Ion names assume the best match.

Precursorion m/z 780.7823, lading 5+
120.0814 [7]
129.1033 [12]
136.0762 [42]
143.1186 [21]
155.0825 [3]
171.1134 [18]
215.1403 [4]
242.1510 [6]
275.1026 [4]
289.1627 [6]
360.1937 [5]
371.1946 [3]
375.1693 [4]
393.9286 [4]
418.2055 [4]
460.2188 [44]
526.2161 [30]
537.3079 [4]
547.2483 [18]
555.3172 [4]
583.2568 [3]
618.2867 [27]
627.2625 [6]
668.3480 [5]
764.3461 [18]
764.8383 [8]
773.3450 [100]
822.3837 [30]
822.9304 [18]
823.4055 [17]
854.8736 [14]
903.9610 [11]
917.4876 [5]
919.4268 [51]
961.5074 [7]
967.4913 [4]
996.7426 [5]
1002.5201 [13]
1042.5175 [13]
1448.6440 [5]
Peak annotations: 289.1627 [y2 +NR]; 418.2055 [y3 +E]; 547.2483 [y4 +E]; 618.2867 [y5 +A]; 822.3837 [y7 +GF]; 919.4268 [y8 +P]; 460.2188 [y8^2+]; 1448.6440 [y13]; 773.3450 [y14^2+ +P]; 854.8736 [y15^2+ +Y]; 171.1134 [b2 +GL]; 242.1510 [b3 +A]; 371.1946 [b4 +E]; 555.3172 [b6 +AL]; 1042.5175 [b10]; 903.9610 [b16^2+]; 764.3461 [y14-H2O^2+]; 764.8383 [y14-NH3^2+]; 537.3079 [b6-H2O]; 1002.5201 [b18-NH3^2+]; 143.1186 [a2]; 155.0825 [int. PG]; 215.1403 [int. IT]; 375.1693 [int. PYN]; 526.2161 [int. PPDTD]; 627.2625 [int. PPDTDT]; 120.0814 [Imm-F]; 136.0762 [Imm-Y]
What it could be:
* GLAEALQMEVKPYNVYITVAYPPDTDTPGFAEENR via the M+1 peak, 0.85
PTMs: none | Chemical formula: C175H264N42O57S | Explained intensity: 85% | Cleavages seen: 15 of 34 | Source protein: 3-ketodihydrosphingosine reductase (KDSR, Q06136) | Protein positions: 195-229 | Taxon: Homo sapiens | Precursor neutral mass: 3898.875 Da (M+1 peak)

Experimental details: The sample was prepared from Homo sapiens. The proteins were cleaved with trypsin. Ions fragmented via HCD.